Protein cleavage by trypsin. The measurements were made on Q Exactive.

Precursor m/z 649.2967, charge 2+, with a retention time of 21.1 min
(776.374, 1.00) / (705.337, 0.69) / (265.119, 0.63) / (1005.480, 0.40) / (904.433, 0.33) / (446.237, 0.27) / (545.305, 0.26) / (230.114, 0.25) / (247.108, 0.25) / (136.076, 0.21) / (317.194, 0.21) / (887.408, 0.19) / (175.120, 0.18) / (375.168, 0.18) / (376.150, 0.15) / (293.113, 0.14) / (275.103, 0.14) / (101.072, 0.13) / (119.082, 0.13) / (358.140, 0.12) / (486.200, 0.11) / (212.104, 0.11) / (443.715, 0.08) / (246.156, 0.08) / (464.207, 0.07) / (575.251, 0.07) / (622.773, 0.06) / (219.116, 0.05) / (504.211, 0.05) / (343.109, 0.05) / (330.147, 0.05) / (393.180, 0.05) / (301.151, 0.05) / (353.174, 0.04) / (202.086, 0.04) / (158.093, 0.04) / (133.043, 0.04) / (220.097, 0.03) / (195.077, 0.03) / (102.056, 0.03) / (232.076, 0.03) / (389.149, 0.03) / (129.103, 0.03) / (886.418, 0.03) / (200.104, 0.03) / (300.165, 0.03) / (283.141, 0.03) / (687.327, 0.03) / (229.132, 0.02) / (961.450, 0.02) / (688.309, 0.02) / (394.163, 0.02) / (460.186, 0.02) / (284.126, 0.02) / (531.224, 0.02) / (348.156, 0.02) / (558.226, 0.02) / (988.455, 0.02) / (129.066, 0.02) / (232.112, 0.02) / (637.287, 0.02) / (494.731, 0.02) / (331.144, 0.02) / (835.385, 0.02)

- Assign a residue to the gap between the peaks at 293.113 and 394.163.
  The gap equals 101.050 and corresponds to threonine (T), which has a residue mass of 101.048.

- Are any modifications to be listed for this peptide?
  Yes, it bears carbamidomethylation on C6.

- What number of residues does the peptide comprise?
  Peptide length = 11 residues.

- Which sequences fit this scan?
    EYTQAC(+57.02)VEAAR, probability 0.99

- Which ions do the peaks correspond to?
  101.072 = Q immonium, 102.056 = a1, 133.043 = C(cam) immonium, 136.076 = Y immonium, 158.093 = y1-17, 175.120 = y1, 200.104 = int(QA), 212.104 = int(TQ-18), 229.132 = y2-17, 230.114 = int(TQ), 232.076 = int(AC(+57.02)), 246.156 = y2, 265.119 = a2, 275.103 = b2-18, 283.141 = int(TQA-18), 293.113 = b2, 300.165 = y3-17, 301.151 = int(TQA), 317.194 = y3, 331.144 = int(AC(+57.02)V), 353.174 = y6^2+, 375.168 = int(YTQ-18), 376.150 = b3-18, 389.149 = int(C(+57.02)VE), 393.180 = int(YTQ), 394.163 = b3, 443.715 = y8-18^2+, 446.237 = y4, 460.186 = int(AC(+57.02)VE), 494.731 = y9-17^2+, 504.211 = b4-18, 545.305 = y5, 575.251 = b5-18, 687.327 = y6-18, 688.309 = y6-17, 705.337 = y6, 776.374 = y7, 886.418 = y8-18, 887.408 = y8-17, 904.433 = y8, 988.455 = y9-17, 1005.480 = y9

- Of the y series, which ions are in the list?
  y1, y2, y3, y4, y5, y6, y7, y8 and y9.

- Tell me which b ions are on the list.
  b2 and b3.

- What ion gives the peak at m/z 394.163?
  At m/z 394.163: b3, corresponding to the first 3 residues (EYT), charge 1+.